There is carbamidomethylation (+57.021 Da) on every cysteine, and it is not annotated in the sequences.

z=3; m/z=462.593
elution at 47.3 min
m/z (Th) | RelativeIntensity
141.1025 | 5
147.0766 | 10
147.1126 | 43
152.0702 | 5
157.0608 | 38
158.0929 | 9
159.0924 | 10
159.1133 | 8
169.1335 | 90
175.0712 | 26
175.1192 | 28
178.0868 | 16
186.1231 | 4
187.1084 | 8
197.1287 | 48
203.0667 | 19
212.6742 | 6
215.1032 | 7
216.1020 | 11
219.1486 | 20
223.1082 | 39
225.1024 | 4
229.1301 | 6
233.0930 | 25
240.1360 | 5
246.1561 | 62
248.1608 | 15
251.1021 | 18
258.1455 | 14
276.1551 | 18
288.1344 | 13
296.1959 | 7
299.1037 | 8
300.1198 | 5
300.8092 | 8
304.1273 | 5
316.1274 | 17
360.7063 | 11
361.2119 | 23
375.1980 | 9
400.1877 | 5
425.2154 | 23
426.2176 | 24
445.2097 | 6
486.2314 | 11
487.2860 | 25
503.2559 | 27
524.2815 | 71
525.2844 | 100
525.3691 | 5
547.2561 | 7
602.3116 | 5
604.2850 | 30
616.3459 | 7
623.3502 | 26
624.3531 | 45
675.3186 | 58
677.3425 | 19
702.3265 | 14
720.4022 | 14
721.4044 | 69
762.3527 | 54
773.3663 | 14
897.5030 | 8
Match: SSSVKPVVDPATAK (confidence 90%)
Modified residues: none | Elemental formula: C60H104N16O21 | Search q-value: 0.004 | Protein: Anamorsin (Ciapin1, Q5XID1)
Fragment assignments: a2 147.0766, y1 147.1126, b2-H2O 157.0608, b2 175.0712, y4-NH3^2 187.1084, y5 487.2860, b11-H2O^2 525.2844, y6 602.3116, y9 897.5030
Probable second peptide in the scan: SDPVVSYR (2+, m/z 461.74): y1 175.1192, b2 203.0667, b3 300.1198, y3 425.2154, y4 524.2815, y5 623.3502, y6 720.4022

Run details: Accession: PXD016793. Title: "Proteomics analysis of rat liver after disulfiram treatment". organism=Rattus norvegicus. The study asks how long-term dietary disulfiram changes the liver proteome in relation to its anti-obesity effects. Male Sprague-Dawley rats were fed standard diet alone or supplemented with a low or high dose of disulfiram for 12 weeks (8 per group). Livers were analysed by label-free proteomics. Experimental condition: strain: Sprague-Dawley; material: liver; treatment: disulfiram; dose: 100 mg/kg body weight; medium: standard diet; time: 12 weeks. Digestion enzyme: trypsin. Instrument = Q Exactive; fragmentation = HCD.